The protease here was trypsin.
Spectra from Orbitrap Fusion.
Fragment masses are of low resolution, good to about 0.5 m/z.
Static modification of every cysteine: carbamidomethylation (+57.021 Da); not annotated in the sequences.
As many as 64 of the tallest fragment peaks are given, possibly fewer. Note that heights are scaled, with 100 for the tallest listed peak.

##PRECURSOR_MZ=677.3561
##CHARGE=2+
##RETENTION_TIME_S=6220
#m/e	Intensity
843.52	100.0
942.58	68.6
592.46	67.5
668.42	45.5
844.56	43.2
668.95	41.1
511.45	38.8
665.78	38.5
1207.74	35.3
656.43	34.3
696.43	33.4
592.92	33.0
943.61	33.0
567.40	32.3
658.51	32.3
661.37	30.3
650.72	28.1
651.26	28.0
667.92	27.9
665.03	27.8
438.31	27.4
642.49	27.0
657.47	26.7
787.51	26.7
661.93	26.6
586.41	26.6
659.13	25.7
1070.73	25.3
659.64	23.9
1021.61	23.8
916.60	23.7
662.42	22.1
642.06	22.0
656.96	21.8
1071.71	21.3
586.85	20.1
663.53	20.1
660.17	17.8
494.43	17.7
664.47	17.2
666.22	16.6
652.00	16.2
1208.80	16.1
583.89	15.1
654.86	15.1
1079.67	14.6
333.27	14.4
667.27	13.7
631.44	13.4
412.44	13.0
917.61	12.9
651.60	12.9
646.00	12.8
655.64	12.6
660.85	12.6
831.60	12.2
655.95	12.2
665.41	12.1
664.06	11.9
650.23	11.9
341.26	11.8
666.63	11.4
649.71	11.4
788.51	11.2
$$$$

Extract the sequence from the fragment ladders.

The precursor appears at m/z 677.3561 with charge 2+; its neutral mass is 1352.698 Da.

Reading the y ions from the C-terminus, with water plus a proton (19.018) as the start:
y? 438.31: +419.29 = a gap (residues unknown)
y? 567.40: +129.09 = E
y? 696.43: +129.03 = E
y? 843.52: +147.09 = F
y? 942.58: +99.06 = V
y? 1070.73: +128.15 = K/Q
Mass difference, last y ion to MH+: 282.97 = possibly P + W

b-ion series, N-terminus onward, starting at 1.007 (a proton):
b? 412.44: +411.43 = a gap (residues unknown)
b? 511.45: +99.01 = V
b? 658.51: +147.06 = F
b? 787.51: +129.00 = E
b? 916.60: +129.09 = E
b? 1079.67: +163.07 = Y
b? 1207.74: +128.07 = K/Q
Remaining mass between the last b ion and MH+ - H2O: 127.95 = K/Q

Result: [282.97 Da](K/Q)VFEEY(K/Q)(K/Q), incomplete where a mass is shown.

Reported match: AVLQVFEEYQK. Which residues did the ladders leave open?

282.97 Da is AVL, whose residues add up to 283.190.
The whole peptide comes to 1352.698 Da, against 1352.698 measured.

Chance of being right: 99%
Peaks accounted for: 412.44 [b4], 438.31 [y3], 494.43 [b5-NH3], 511.45 [b5], 567.40 [y4], 592.46 [y9++], 642.06 [y10++], 658.51 [b6], 668.42 [precursor-H2O++], 696.43 [y5], 787.51 [b7], 788.51 [b7 isotope], 843.52 [y6], 844.56 [y6 isotope], 916.60 [b8], 917.61 [b8 isotope], 942.58 [y7], 943.61 [y7 isotope], 1070.73 [y8], 1071.71 [y8 isotope], 1079.67 [b9], 1207.74 [b10], 1208.80 [b10 isotope]